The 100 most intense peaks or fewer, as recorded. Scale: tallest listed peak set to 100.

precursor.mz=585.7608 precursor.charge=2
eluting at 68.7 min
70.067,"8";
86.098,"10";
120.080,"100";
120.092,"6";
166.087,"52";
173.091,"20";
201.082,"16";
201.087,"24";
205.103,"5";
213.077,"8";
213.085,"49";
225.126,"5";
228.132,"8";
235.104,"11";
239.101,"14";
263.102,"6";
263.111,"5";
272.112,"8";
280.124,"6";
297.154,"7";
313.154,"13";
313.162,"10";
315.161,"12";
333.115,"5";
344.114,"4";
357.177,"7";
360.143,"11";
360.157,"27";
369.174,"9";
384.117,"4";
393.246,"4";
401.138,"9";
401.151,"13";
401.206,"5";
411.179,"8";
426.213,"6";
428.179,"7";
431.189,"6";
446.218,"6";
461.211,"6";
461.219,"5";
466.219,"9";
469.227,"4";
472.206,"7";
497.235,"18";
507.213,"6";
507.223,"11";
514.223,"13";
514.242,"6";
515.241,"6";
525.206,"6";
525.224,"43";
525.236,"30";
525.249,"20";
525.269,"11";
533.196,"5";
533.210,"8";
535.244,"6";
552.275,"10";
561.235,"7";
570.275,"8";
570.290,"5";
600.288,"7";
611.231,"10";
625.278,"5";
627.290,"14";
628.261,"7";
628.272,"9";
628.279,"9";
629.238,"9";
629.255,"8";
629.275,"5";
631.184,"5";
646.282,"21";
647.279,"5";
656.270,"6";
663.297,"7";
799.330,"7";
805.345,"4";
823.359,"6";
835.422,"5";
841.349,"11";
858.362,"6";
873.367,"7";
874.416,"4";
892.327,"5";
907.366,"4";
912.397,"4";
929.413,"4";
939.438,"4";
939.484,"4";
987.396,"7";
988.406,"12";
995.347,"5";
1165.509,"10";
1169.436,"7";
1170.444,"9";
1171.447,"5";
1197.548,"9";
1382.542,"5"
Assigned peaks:
mz,ion
166.087,y1
313.154,y2
428.179,y3
525.236,y4
656.270,y5
201.087,b2
646.282,b6
858.362,b8
507.223,y4-H2O
411.179,b4-NH3
497.235,b5-H2O
628.279,b6-H2O
629.255,b6-NH3
841.349,b8-NH3
988.406,b9-NH3
173.091,a2
297.154,int(LNS-H2O)
315.161,int(LNS)
357.177,int(ELN)
360.157,int(PDF)
70.067,imm(P)
86.098,imm(L/I)
120.080,imm(F)
629.275,b6-H2O iso1
647.279,b6 iso1
Candidate peptides:
1. AELNSMPDFF	0.99
PTMs: none; Chemical formula: C53H75N11O17S; Calculated mass: 1169.5063 Da; Precursor error: +0.6 ppm; Matched intensity: 41%; Bond coverage: 6 of 9; From protein: Cell division cycle-associated 7-like protein (CDCA7L, Q96GN5); Neutral mass: 1169.507 Da; Stretches of unproven order: A1-E2, L3-S5

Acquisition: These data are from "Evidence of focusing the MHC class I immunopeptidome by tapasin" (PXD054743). The origin of the sample is Homo sapiens. The experiment did not involve protease digestion of the sample. Acquired on TripleTOF 5600.